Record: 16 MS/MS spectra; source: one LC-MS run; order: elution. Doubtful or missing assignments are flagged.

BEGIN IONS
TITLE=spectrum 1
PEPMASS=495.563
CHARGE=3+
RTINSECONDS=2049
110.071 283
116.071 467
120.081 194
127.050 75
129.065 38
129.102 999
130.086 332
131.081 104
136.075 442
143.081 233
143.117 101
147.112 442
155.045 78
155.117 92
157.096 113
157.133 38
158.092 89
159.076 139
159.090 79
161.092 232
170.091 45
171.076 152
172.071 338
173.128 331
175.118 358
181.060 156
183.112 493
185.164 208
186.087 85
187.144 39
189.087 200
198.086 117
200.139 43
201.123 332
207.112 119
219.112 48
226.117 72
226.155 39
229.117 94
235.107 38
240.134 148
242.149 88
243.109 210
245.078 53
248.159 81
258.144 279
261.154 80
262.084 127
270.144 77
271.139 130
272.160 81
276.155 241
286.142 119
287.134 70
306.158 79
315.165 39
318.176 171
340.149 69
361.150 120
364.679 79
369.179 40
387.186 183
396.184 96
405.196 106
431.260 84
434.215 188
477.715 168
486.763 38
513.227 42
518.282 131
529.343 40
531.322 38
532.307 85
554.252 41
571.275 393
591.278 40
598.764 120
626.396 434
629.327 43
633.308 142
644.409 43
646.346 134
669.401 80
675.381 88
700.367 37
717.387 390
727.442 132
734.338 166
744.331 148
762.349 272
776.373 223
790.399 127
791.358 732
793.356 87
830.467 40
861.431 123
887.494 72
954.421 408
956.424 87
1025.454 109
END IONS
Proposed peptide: STVGNAYGYHQMR isolated at M+1 0.99
Backbone bonds with an ion: 10 of 12
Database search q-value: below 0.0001
Protein match: Uncharacterized protein (MEDL_22038, A0A8S3RGU2)
Position in protein: 354-366
Organism: Mytilus edulis
Observed mass: 1483.667 Da (M+1 peak)
Peak annotations:
H immonium: 110.071
Y immonium: 136.075
y1-NH3+: 158.092
a2+: 161.092
b2-H2O+: 171.076
y1+: 175.118
b2+: 189.087
int. TVG-H2O: 240.134
int. GNA: 243.109
int. TVG: 258.144
b3-H2O+: 270.144
int. VGN: 271.139
y4++: 286.142
y2+: 306.158
y6++: 396.184
y3+: 434.215
y7++: 477.715
y4-NH3+: 554.252
y4+: 571.275
y10++: 598.764
y5+: 734.338
y6+: 791.358
y7+: 954.421
y8+: 1025.454

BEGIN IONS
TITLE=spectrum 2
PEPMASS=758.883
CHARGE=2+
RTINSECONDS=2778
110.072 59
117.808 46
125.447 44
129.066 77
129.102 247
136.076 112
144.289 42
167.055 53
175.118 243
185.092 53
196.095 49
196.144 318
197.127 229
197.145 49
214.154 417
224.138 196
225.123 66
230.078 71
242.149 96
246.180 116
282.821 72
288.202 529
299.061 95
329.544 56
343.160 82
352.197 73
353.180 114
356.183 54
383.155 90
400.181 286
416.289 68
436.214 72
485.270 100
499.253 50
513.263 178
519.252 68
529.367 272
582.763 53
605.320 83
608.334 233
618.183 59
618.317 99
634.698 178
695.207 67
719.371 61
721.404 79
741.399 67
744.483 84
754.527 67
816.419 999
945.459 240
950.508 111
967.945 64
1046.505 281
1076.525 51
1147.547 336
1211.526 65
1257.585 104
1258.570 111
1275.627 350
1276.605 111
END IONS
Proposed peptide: DLNRSNIGDNELR isolated at M+1 0.65; or QLEDSKPASEERK 0.15
More than one peptide fits the precursor and some of the fragments.
Observed mass: 1515.751 Da (M+1 peak)
Peak annotations for the first candidate:
y1+: 175.118
y2+: 288.202
b3+: 343.160
int. NIGD: 400.181
y7+: 816.419
b11-NH3+: 1211.526

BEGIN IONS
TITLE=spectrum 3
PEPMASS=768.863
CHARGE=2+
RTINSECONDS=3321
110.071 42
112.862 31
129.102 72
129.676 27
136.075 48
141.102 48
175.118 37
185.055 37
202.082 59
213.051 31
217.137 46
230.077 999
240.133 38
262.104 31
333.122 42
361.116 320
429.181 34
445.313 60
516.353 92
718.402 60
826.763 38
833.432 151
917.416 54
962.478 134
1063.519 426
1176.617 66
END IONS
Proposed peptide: DNMITEDSDAK[Carbamidomethyl]LK 0.75
Observed mass: 1535.711 Da
Peak annotations:
y1-H2O+: 129.102
a2+: 202.082
b2-NH3+: 213.051
b2+: 230.077
a3+: 333.122
b3+: 361.116
y3+: 445.313
y4+: 516.353
y6+: 718.402
y7+: 833.432
y8+: 962.478
y9+: 1063.519
y10+: 1176.617

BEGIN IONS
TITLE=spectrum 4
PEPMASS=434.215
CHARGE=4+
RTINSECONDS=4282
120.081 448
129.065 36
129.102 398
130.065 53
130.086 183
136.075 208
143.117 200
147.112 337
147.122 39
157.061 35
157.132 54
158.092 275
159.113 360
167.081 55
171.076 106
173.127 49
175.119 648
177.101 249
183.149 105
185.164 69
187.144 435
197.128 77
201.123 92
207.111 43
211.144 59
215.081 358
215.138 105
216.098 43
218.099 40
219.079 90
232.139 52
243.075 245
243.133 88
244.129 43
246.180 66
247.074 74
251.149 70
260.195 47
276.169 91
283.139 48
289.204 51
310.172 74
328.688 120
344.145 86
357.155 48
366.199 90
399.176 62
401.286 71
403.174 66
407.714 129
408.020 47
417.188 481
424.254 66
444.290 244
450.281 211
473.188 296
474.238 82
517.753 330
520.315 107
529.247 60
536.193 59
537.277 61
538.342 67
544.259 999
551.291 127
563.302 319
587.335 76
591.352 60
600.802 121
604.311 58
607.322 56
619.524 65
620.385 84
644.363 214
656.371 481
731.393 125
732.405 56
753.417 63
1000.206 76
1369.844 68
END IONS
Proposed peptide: LEDDIISDTSGHFKR isolated at M+1 0.90
Backbone bonds with an ion: 9 of 14
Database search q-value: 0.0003
Protein match: Annexin (MEDL_5833, A0A8S3Q2H6)
Position in protein: 135-149
Organism: Mytilus edulis
Observed mass: 1732.831 Da (M+1 peak)
Peak annotations:
F immonium: 120.081
y1-NH3+: 158.092
y1+: 175.119
a2+: 215.138
b2+: 243.133
int. DDI: 344.145
y6++: 366.199
y7-H2O++: 407.714
y3+: 450.281
b4+: 473.188
y8++: 474.238
y9++: 517.753
y4+: 587.335
y5+: 644.363
y6+: 731.393

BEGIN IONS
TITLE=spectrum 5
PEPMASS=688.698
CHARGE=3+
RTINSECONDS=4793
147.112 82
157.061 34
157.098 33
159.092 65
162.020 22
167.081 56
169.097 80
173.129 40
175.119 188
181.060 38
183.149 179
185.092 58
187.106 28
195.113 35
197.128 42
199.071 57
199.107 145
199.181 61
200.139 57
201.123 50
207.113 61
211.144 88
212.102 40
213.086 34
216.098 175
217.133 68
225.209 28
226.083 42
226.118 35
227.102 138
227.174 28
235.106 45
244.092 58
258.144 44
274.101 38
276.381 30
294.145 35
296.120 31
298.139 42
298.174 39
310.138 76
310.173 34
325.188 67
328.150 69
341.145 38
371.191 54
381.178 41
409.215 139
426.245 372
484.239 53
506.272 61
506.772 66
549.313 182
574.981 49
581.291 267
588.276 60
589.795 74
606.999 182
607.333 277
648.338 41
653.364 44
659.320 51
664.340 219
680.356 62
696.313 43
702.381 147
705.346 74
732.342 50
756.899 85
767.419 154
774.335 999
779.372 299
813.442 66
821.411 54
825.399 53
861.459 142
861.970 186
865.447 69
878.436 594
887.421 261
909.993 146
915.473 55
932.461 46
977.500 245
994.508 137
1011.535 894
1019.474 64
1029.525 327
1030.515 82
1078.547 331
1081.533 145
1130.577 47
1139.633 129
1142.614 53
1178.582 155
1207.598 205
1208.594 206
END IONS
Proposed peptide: NEPPLSADVKPFNQVPGPR isolated at M+2 0.90
Backbone bonds with an ion: 8 of 18
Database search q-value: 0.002
Protein match: CYP49A (MEDL_5651, A0A8S3Q343)
Position in protein: 35-53
Organism: Mytilus edulis
Observed mass: 2063.072 Da (M+2 peak)
Peak annotations:
y1+: 175.119
a2+: 216.098
b2-H2O+: 226.083
b2+: 244.092
int. SAD: 274.101
int. PLS: 298.174
int. QVP: 325.188
b3+: 341.145
y4-NH3+: 409.215
y4+: 426.245
int. PLSAD: 484.239
y9++: 506.272
y9++ isotope: 506.772
int. PPLSAD: 581.291
y17+++: 606.999
y17+++ isotope: 607.333
b12++: 648.338
y6+: 653.364
b13++: 705.346
y7+: 767.419
y16++: 861.459
y17++: 909.993
y9-NH3+: 994.508
y9+: 1011.535
b11-H2O+: 1130.577
y10+: 1139.633

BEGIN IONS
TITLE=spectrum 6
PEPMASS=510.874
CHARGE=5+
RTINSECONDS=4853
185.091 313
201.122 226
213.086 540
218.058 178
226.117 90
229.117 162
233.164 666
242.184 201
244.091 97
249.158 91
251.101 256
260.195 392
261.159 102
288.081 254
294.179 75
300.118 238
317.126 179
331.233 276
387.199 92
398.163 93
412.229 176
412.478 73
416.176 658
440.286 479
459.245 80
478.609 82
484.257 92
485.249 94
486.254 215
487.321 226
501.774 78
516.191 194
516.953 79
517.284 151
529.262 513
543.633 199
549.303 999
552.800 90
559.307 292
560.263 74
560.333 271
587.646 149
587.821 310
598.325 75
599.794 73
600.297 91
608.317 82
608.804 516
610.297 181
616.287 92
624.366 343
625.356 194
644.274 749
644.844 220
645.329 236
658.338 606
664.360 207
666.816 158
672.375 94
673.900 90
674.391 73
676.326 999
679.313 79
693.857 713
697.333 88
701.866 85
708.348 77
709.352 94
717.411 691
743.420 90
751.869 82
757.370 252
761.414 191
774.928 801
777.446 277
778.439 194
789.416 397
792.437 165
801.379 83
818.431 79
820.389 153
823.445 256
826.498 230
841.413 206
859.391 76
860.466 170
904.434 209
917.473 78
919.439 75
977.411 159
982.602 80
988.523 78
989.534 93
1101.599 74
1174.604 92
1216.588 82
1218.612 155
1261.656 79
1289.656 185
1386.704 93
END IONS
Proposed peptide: FLKN[Deamidated]GDLDPDSVQHRPLEGVAIK isolated at M+1 0.90
Backbone bonds with an ion: 15 of 22
Observed mass: 2549.334 Da (M+1 peak)
Peak annotations:
a2+: 233.164
y2-H2O+: 242.184
y2+: 260.195
b2+: 261.159
int. N[Deamidated]GD: 288.081
int. PDS: 300.118
y3+: 331.233
int. KN[Deamidated]GD: 416.176
y13+++: 478.609
y5+: 487.321
y14+++: 516.953
y14+++ isotope: 517.284
y15+++: 549.303
y10++: 560.333
y16+++: 587.646
y11++: 624.366
b17+++: 645.329
y12++: 673.900
b6+: 676.326
y13++: 717.411
a7+: 761.414
y14++: 774.928
b7+: 789.416
y15++: 823.445
y8+: 826.498
b8+: 904.434
y9+: 982.602

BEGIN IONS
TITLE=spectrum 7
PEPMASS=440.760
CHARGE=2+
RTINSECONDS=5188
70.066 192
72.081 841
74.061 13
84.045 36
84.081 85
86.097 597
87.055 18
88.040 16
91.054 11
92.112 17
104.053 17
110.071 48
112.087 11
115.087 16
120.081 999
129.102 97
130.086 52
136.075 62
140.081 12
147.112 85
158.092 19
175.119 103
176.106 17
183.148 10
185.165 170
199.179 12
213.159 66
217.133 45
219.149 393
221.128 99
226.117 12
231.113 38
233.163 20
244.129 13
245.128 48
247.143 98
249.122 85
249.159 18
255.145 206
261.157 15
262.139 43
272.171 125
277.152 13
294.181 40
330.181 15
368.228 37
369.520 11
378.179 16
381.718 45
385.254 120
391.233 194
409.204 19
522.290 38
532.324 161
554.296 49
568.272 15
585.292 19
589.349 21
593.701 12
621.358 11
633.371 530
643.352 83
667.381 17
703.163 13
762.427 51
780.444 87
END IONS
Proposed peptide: VFTFLPR isolated at M+1 0.99
Backbone bonds with an ion: 6 of 6
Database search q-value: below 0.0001
Protein match: Uncharacterized protein (MEDL_48881, A0A8S3TYV0)
Position in protein: 439-445
Organism: Mytilus edulis
Observed mass: 879.505 Da (M+1 peak)
Peak annotations:
P immonium: 70.066
V immonium: 72.081
T immonium: 74.061
L/I immonium: 86.097
R-NH3 immonium: 112.087
F immonium: 120.081
y1-NH3+: 158.092
y1+: 175.119
a2+: 219.149
int. FT-CO: 221.128
int. FT-H2O: 231.113
int. FL-CO: 233.163
b2+: 247.143
int. FT: 249.122
y2-NH3+: 255.145
int. FL: 261.157
y2+: 272.171
b3-H2O+: 330.181
y3-NH3+: 368.228
y6-H2O++: 381.718
y3+: 385.254
y4+: 532.324
y5+: 633.371
y6-H2O+: 762.427
y6+: 780.444

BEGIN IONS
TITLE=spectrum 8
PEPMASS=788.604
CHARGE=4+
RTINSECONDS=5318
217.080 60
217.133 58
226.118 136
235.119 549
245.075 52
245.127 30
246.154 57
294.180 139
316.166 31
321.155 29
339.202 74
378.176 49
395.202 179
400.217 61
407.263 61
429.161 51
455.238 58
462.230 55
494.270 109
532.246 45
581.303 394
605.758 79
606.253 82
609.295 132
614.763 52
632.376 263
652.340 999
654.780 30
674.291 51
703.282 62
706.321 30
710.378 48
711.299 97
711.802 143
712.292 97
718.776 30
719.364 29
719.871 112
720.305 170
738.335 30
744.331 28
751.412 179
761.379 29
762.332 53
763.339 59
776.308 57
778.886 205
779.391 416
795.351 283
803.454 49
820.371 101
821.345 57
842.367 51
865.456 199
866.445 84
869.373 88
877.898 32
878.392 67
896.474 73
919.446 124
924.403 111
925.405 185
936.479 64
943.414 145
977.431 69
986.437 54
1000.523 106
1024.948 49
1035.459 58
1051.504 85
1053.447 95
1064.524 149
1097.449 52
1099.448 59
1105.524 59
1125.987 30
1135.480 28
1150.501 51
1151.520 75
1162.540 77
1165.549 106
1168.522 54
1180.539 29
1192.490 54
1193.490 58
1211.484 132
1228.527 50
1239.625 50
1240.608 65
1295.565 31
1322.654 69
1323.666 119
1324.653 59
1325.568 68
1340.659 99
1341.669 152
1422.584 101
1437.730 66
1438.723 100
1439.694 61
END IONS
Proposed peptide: QGEEKHEFENPNPFATDEDANVASVGYR isolated at M+1 0.98
Backbone bonds with an ion: 15 of 27
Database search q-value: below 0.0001
Protein match: Eukaryotic translation initiation factor 3 subunit D (MEDL_13177, A0A8S3QU21)
Position in protein: 333-360
Organism: Mytilus edulis
Observed mass: 3150.387 Da (M+1 peak)
Peak annotations:
int. PFA: 316.166
y2-NH3+: 321.155
y3-NH3+: 378.176
y3+: 395.202
y4+: 494.270
y5+: 581.303
b10-H2O++: 605.758
b10-NH3++: 606.253
b10++: 614.763
y6+: 652.340
b11-NH3++: 654.780
b12-H2O++: 711.299
b12-NH3++: 711.802
b12++: 720.305
y7+: 751.412
b7-H2O+: 820.371
b7-NH3+: 821.345
b14++: 842.367
y8+: 865.456
b15-NH3++: 869.373
b15++: 877.898
b15++ isotope: 878.392
y9-NH3+: 919.446
y9+: 936.479
b17-NH3++: 977.431
y10+: 1051.504
b9-NH3+: 1097.449
b19-NH3++: 1099.448
y11-H2O+: 1162.540
y11+: 1180.539
b10-NH3+: 1211.484
b10+: 1228.527
y12+: 1295.565
b11+: 1325.568
b12-NH3+: 1422.584

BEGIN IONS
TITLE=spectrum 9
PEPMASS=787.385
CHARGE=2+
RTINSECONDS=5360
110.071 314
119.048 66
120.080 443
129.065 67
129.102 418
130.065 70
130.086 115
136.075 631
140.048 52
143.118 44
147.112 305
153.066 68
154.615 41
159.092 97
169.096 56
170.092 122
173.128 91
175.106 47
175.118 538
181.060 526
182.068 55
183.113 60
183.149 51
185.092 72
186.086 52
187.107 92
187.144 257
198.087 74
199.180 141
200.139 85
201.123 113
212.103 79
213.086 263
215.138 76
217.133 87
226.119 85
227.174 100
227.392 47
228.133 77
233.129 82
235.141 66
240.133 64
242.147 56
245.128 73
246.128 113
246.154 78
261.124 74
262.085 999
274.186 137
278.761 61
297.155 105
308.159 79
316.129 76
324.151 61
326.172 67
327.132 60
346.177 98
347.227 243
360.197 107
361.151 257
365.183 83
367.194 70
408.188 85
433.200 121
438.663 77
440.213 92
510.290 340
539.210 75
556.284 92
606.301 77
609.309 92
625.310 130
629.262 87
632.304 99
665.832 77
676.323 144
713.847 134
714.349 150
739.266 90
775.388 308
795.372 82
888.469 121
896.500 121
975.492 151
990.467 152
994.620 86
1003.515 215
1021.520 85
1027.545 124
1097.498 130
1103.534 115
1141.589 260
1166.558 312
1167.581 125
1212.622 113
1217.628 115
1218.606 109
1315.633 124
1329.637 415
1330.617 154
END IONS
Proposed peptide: NM[Oxidation]VANMSSVIYSIK isolated at M+1 0.85
Backbone bonds with an ion: 8 of 13
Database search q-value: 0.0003
Protein match: Long-chain-fatty-acid--CoA ligase (MEDL_50360, A0A8S3U202)
Position in protein: 275-288
Organism: Mytilus edulis
Observed mass: 1572.755 Da (M+1 peak)
Peak annotations:
y1-H2O+: 129.102
y1-NH3+: 130.086
Y immonium: 136.075
y1+: 147.112
b2-CH4SO+: 198.087
b2+: 262.085
b3-CH4SO+: 297.155
y3+: 347.227
b3+: 361.151
y4+: 510.290
y8+: 896.500
y9+: 1027.545
y10+: 1141.589
y11+: 1212.622

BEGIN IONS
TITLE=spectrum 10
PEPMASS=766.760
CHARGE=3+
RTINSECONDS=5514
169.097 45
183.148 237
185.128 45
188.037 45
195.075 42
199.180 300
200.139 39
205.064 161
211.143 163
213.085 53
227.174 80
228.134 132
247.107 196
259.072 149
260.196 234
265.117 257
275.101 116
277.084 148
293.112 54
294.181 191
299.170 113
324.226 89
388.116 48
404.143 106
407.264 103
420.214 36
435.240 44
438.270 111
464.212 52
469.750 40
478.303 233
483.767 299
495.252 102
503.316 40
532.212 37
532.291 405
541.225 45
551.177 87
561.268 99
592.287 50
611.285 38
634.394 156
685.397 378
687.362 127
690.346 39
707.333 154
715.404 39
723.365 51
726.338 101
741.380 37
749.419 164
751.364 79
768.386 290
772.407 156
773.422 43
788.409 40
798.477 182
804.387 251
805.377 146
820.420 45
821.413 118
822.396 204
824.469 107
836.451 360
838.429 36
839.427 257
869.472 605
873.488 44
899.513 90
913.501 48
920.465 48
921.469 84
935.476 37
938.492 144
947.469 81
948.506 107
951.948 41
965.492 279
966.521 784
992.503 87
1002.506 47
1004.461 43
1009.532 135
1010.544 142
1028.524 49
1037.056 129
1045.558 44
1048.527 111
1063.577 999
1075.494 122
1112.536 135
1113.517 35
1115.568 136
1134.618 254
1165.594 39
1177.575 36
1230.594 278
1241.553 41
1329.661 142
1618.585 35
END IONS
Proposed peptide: IIPILNTNDAVAPPPGPDKDLK 0.40
Observed mass: 2297.258 Da
Peak annotations:
a2+: 199.180
b2+: 227.174
y2+: 260.196
b3+: 324.226
y8++: 435.240
int. PILN: 438.270
int. PPGPD: 464.212
y9++: 483.767
int. PGPDK: 495.252
y4+: 503.316
y10++: 532.291
int. PPPGPD: 561.268
y6+: 715.404
y7+: 772.407
y8+: 869.472
y9-H2O+: 948.506
y9+: 966.521
y10-H2O+: 1045.558
y10+: 1063.577
y11+: 1134.618

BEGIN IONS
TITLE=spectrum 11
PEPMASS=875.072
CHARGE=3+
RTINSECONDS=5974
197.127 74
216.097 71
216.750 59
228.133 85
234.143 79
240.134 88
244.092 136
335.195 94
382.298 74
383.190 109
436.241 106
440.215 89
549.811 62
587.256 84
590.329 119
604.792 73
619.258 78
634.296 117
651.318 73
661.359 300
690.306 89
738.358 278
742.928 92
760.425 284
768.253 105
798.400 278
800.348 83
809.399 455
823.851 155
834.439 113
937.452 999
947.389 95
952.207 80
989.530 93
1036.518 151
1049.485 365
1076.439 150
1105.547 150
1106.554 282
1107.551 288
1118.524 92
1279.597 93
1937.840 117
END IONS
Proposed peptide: VTMM[Oxidation]ASYFEPVADGAVGAASQSTTSK isolated at M+1 0.50; or VTM[Oxidation]MASYFEPVADGAVGAASQSTTSK isolated at M+1 0.50
These differ only in where the modification sits.
Protein match: TLN (MEDL_3170, A0A8S3PY79)
Position in protein: 116-141
Organism: Mytilus edulis
Observed mass: 2622.194 Da (M+1 peak)
Peak annotations for the first candidate:
int. PV: 197.127
int. SQ: 216.097
int. GAV: 228.133
y2+: 234.143
int. ADG: 244.092
y3+: 335.195
int. PVAD: 383.190
y4+: 436.241
b6-H2O+: 619.258
y6-NH3+: 634.296
y6+: 651.318
y7+: 738.358
b7+: 800.348
y8+: 809.399
y10+: 937.452
b8+: 947.389
y11+: 1036.518
b9+: 1076.439
y12+: 1107.551
y14+: 1279.597

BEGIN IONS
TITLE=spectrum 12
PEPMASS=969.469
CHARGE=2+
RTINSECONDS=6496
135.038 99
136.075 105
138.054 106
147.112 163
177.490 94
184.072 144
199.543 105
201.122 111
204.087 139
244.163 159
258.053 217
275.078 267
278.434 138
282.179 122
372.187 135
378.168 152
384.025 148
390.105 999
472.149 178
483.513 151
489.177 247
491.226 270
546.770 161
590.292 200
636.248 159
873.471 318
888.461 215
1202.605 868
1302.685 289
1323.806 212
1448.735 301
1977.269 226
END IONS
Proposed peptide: NC[Carbamidomethyl]DVFVSLNGLQVC[Carbamidomethyl]SPK isolated at M+1 0.99
Backbone bonds with an ion: 10 of 16
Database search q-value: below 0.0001
Protein match: HUGT (MEDL_42538, A0A8S3T7P7)
Position in protein: 100-116
Organism: Mytilus edulis
Observed mass: 1936.923 Da (M+1 peak)
Peak annotations:
y1+: 147.112
int. SL: 201.122
y2+: 244.163
b2-NH3+: 258.053
b2+: 275.078
int. SLNG: 372.187
b3+: 390.105
b4-NH3+: 472.149
b4+: 489.177
y4+: 491.226
y5+: 590.292
b5+: 636.248
y8+: 888.461
y11+: 1202.605
y13+: 1448.735

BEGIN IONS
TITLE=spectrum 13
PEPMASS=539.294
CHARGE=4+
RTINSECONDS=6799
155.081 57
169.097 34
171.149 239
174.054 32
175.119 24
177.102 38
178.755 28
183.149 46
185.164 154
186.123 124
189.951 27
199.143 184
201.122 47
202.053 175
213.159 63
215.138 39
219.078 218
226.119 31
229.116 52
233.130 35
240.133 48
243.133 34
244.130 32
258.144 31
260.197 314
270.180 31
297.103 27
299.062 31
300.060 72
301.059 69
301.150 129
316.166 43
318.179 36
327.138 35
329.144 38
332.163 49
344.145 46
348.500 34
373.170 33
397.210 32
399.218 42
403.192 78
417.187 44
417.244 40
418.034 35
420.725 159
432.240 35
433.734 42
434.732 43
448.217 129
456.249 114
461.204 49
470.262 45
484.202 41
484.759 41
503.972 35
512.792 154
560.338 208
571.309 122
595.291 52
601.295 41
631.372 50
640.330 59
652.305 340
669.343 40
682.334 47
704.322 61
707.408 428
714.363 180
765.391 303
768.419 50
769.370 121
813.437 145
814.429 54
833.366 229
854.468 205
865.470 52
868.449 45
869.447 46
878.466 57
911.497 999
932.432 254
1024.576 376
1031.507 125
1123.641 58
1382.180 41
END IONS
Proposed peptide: AM[Oxidation]IEKDEVVVIGFFK[Carbamidomethyl]DLK 0.60; or AM[Oxidation]IEKDEVVVIGFFKD[Carbamidomethyl]LK 0.10
These differ only in where the modification sits.
Observed mass: 2153.147 Da
Peak annotations for the first candidate:
b2-CH4SO+: 155.081
int. VV-CO: 171.149
int. VI-CO: 185.164
int. VV: 199.143
int. EV-CO: 201.122
int. VI: 213.159
int. IE-CO: 215.138
b2+: 219.078
int. EV: 229.116
int. EK-H2O: 240.133
int. IE: 243.133
int. KD: 244.130
int. EK: 258.144
y2+: 260.197
int. VIG: 270.180
int. K[Carbamidomethyl]D: 301.150
int. IGF: 318.179
b3+: 332.163
int. DEV: 344.145
int. EKD: 373.170
b7++: 417.187
int. VIGF: 417.244
int. FK[Carbamidomethyl]D: 448.217
y7++: 456.249
b4+: 461.204
y8++: 512.792
y4+: 560.338
b6-CH4SO+: 640.330
b6+: 704.322
y5+: 707.408
b7-CH4SO+: 769.370
b7+: 833.366
y6+: 854.468
y7+: 911.497
b8+: 932.432
y8+: 1024.576
b9+: 1031.507
y9+: 1123.641

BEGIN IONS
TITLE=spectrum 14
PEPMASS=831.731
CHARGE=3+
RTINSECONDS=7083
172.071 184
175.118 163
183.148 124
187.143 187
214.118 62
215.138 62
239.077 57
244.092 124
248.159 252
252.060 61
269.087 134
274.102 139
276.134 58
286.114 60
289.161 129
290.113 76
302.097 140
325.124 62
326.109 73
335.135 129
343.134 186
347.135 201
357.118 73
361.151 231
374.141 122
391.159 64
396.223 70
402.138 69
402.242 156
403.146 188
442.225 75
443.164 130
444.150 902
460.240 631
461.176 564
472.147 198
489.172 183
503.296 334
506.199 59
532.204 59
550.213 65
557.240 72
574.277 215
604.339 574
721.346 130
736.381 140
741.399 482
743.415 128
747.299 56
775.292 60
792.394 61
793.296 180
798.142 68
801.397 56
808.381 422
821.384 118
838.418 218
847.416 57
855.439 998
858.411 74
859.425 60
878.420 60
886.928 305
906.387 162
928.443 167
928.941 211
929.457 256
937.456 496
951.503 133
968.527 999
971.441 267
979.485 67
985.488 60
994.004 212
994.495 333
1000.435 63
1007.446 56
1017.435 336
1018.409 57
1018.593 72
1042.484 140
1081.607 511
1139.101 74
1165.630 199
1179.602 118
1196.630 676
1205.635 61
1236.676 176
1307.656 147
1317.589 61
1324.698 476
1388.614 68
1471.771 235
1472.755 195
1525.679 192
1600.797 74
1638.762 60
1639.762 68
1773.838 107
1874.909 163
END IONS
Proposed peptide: NGNGYITGDEFQDIINHTTLNR isolated at M+1 0.99
Backbone bonds with an ion: 20 of 21
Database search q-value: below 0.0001
Protein match: SLC25A12_13 (MEDL_17597, A0A8S3R2V2)
Position in protein: 135-156
Organism: Mytilus edulis
Observed mass: 2492.171 Da (M+1 peak)
Peak annotations:
b2+: 172.071
y1+: 175.118
int. IT-CO: 187.143
int. IT: 215.138
int. QD: 244.092
b3-NH3+: 269.087
int. TGD: 274.102
int. FQ: 276.134
b3+: 286.114
y2+: 289.161
int. GDE: 302.097
b4-H2O+: 325.124
b4-NH3+: 326.109
int. NGY: 335.135
b4+: 343.134
int. FQD: 391.159
y3+: 402.242
int. TGDE: 403.146
b5-NH3+: 489.172
y4+: 503.296
b5+: 506.199
y5+: 604.339
y12++: 736.381
y6+: 741.399
y13-NH3++: 792.394
y7-NH3+: 838.418
y7+: 855.439
y14++: 858.411
y15-NH3++: 878.420
y15++: 886.928
y16-H2O++: 928.443
y16-NH3++: 928.941
y16++: 937.456
y8-NH3+: 951.503
y8+: 968.527
y17-NH3++: 985.488
y17++: 994.004
y9+: 1081.607
y10-NH3+: 1179.602
y10+: 1196.630
y11-NH3+: 1307.656
y11+: 1324.698
y12+: 1471.771
y13+: 1600.797

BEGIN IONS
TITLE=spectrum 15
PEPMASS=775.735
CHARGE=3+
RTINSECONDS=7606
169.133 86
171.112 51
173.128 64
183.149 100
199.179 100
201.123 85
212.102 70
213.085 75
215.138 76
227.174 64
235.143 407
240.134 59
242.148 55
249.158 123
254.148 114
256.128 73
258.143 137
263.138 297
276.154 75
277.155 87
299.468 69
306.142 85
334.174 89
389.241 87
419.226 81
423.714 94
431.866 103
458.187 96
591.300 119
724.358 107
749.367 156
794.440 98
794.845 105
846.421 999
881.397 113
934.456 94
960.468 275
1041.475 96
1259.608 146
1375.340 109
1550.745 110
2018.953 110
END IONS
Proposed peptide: YVAAYLLASLGGNANPSASDLEK isolated at M+1 0.90
Backbone bonds with an ion: 10 of 22
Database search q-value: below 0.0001
Protein match: Large ribosomal subunit protein P2 (MEDL_43141, A0A8S3T991)
Position in protein: 360-382
Organism: Mytilus edulis
Observed mass: 2324.183 Da (M+1 peak)
Peak annotations:
int. VA: 171.112
int. SL-CO: 173.128
int. LL-CO: 199.179
int. SL: 201.123
int. NP: 212.102
int. LL: 227.174
a2+: 235.143
int. VAA: 242.148
int. YL-CO: 249.158
int. PSA: 256.128
y2-H2O+: 258.143
b2+: 263.138
y2+: 276.154
int. YL: 277.155
b3+: 334.174
y3+: 389.241
int. AAYL: 419.226
y8++: 423.714
int. PSASD: 458.187
y5+: 591.300
y7+: 749.367
b7+: 794.440
y8+: 846.421
y9+: 960.468
y13+: 1259.608

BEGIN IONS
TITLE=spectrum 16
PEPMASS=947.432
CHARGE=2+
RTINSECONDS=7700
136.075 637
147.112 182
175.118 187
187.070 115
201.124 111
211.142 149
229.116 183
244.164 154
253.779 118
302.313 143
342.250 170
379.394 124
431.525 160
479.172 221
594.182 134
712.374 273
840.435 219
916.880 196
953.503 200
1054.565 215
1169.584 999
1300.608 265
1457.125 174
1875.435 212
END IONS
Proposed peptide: YGEENMDTLQYFLNR isolated at M+1 0.99
Backbone bonds with an ion: 8 of 14
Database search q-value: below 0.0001
Observed mass: 1892.849 Da (M+1 peak)
Peak annotations:
Y immonium: 136.075
y1+: 175.118
int. GE: 187.070
b4+: 479.172
y5+: 712.374
y6+: 840.435
y7+: 953.503
y8+: 1054.565
y9+: 1169.584
y10+: 1300.608

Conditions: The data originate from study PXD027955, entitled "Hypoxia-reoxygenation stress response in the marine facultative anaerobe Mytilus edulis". Organism of origin: Mytilus edulis. Sample conditions: material: digestive gland mitochondria; extract: phosphoprotein enrichment; treatment: normoxic control. Digestion protease: trypsin. Mass spectrometer: Q Exactive.